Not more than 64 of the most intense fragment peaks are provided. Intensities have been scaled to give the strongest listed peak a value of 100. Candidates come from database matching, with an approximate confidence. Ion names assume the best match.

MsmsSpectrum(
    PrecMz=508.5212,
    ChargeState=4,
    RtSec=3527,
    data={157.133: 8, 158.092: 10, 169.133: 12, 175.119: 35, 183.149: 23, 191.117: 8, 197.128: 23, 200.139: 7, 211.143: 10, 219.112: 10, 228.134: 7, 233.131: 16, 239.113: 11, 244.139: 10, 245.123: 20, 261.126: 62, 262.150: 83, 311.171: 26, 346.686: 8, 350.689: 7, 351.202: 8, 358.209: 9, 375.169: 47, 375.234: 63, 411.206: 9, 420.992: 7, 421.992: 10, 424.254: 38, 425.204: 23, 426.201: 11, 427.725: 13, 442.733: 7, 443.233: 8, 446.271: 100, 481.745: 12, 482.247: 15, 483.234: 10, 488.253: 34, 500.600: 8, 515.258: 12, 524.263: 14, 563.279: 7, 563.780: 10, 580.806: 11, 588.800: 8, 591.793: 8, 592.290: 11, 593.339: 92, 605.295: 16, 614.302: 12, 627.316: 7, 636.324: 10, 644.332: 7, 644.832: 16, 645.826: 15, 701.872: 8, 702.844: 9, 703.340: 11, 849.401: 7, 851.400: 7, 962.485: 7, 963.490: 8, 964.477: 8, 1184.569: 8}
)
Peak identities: 175.119 [y1 +R], 262.150 [y2 +S], 375.234 [y3 +I], 446.271 [y4 +A], 593.339 [y5 +F], 261.126 [b2 +M[+15.9949]L], 375.169 [b3 +N], 488.253 [b4 +L], 964.477 [b8], 158.092 [y1-17], 244.139 [y2-18], 245.123 [y2-17], 358.209 [y3-17], 197.128 [b2-64], 311.171 [b3-64], 424.254 [b4-64], 233.131 [a2], 183.149 [internal LP-28], 191.117 [internal FA-28], 200.139 [internal LN-28], 211.143 [internal LP], 219.112 [internal FA], 228.134 [internal LN]
What it could be:
#1 M[+15.9949]LNLPLELYTPIFAISR plus an aluminium ion in place of three protons (+23.958 Da), site not determined (prob. 0.90)
Protein: Citrate synthase (Cthe_3027, A3DJU4)

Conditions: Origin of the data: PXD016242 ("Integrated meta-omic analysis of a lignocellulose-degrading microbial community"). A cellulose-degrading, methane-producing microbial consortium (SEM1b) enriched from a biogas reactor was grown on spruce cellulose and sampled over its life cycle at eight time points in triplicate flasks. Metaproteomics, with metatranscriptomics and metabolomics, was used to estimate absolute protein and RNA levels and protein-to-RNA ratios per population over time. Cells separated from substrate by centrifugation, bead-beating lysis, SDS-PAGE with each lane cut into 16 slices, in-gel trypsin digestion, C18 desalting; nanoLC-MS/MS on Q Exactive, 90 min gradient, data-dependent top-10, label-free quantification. Recorded for this sample: organism: SEM1b microbial consortium (Ruminiclostridium thermocellum, Coprothermobacter proteolyticus, Methanothermobacter thermautotrophicus and others); material: cells from culture; medium: spruce cellulose medium; time: 18 h. Digestion was done with trypsin. Acquisition: HCD on Q Exactive.